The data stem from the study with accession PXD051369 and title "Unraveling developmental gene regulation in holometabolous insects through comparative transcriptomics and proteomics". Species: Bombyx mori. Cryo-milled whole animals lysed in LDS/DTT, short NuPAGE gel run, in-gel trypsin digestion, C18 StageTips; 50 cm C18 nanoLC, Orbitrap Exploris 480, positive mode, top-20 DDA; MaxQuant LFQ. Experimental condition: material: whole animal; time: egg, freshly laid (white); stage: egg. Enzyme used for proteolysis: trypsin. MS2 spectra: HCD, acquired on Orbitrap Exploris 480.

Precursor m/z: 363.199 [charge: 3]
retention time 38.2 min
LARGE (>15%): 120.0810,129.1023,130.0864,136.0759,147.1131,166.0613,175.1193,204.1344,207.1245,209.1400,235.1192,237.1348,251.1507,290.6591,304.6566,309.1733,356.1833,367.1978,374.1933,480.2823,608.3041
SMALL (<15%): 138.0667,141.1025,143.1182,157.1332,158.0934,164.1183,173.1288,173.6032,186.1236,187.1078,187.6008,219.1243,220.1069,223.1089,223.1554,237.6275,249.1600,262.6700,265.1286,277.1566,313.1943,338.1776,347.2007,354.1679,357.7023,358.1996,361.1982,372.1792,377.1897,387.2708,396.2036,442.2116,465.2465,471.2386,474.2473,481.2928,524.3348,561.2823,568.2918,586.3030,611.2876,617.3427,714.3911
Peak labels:
- 147.1131: y1
- 204.1344: y2
- 367.1978: y3
- 480.2823: y4
- 617.3427: y5
- 309.1733: y5++
- 714.3911: y6
- 357.7023: y6++
- 237.1348: b2
- 374.1933: b3
- 187.6008: b3++
- 608.3041: b5
- 304.6566: b5++
- 361.1982: b6++
- 129.1023: y1-H2O
- 130.0864: y1-NH3
- 186.1236: y2-H2O
- 187.1078: y2-NH3
- 219.1243: b2-H2O
- 356.1833: b3-H2O
- 209.1400: a2
- 207.1245: internal-HP-CO
- 223.1554: internal-HL-CO
- 235.1192: internal-HP
- 249.1600: internal-LY-CO
- 251.1507: internal-HL
- 277.1566: internal-LY
- 372.1792: internal-HPH
- 471.2386: internal-HLYG
- 568.2918: internal-PHLYG
- 136.0759: Y immonium
Best hit: HVHPHLYGK
Assignment confidence: 0.99
Formula: C51H74N16O11
Share of listed intensity explained: 70%
Precursor neutral mass: 1086.575 Da
Cleavage: one end was not made by the enzyme